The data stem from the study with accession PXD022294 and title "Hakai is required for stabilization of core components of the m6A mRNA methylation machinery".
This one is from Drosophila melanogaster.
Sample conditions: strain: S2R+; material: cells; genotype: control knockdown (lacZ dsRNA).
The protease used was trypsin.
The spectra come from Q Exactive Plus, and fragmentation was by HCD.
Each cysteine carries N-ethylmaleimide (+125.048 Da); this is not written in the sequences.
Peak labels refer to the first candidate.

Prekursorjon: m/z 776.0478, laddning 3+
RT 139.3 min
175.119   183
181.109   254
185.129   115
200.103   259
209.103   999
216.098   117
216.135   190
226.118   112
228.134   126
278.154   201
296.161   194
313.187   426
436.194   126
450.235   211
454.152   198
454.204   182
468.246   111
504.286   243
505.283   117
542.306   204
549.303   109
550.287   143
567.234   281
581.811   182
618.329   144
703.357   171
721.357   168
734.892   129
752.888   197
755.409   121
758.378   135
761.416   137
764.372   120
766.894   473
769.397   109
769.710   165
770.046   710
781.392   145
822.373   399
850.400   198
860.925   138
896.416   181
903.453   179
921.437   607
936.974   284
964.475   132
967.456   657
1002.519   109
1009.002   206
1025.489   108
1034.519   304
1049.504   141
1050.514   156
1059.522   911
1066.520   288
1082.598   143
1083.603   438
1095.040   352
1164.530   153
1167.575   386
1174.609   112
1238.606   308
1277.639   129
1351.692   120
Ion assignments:
- a2, 181.109
- int. LA, 185.129
- b2, 209.103
- int. VQ, 228.134
- y2, 278.154
- b5-H2O, 436.194
- b5, 454.204
- int. PVGDV, 468.246
- y4, 505.283
- y10^2, 581.811
- b14^2, 703.357
- y6, 721.357
- y13^2, 752.888
- precursor-H2O^3, 770.046
- b9, 822.373
- y7, 850.400
- b10, 921.437
- y17^2, 936.974
- y19^2, 1009.002
- y9, 1034.519
- b11, 1049.504
- y20-H2O^2, 1050.514
- y20^2, 1059.522
- y21^2, 1095.040
- b12, 1164.530
- y11, 1277.639
Peptide candidates:
  HATGSPVGDVQDKLAESENLMK, 0.99
Modifications: none
Molecular formula: C97H160N28O36S
Bond coverage: 14 of 21
Neutral mass: 2325.122 Da
Residues the ladder does not order: G4-S5, P6-D9, S17-E18, N19-L20, M21-K22
Likely also present: QALATVADYNPLM(ox)K, 2+, precursor 775.90. Ions: b2 200.103, b3 313.187, y4 504.286, y5 618.329, y6 781.392, y7 896.416, y8 967.456, y9 1066.520, y10 1167.575, y11 1238.606, y12 1351.692